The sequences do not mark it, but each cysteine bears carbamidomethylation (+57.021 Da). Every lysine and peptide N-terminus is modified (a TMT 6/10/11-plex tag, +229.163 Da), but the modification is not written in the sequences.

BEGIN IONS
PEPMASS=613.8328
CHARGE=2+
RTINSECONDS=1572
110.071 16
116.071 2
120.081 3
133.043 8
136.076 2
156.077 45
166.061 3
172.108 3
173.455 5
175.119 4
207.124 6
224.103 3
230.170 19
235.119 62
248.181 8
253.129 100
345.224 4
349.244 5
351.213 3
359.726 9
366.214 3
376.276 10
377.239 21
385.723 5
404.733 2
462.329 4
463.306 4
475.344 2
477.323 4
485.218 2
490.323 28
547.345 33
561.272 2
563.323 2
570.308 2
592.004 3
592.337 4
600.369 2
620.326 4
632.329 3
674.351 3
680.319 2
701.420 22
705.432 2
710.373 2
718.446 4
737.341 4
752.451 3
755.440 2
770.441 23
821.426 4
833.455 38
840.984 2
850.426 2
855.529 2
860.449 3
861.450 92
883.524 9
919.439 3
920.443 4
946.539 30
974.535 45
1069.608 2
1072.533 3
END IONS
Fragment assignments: 120.081: immonium F | 133.043: immonium C(cam) | 175.119: y1 | 230.170: whole tag | 349.244: a1 | 377.239: b1 | 462.329: a2 | 490.323: b2 | 547.345: b3 | 680.319: y5 | 737.341: y6 | 850.426: y7
Candidate: FLGFCPTR
Estimated probability: 0.40
Runners-up: LFGFCPTR (confidence 0.30); anything else (confidence 0.30)
Observed mass: 1225.651 Da

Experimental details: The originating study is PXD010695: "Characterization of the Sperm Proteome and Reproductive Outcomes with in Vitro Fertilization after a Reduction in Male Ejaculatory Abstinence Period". The sample is from Homo sapiens. The sample: material: sperm from semen; clinical group: normal. For digestion, trypsin was used. Precursors were fragmented using HCD; instrument: Orbitrap Fusion.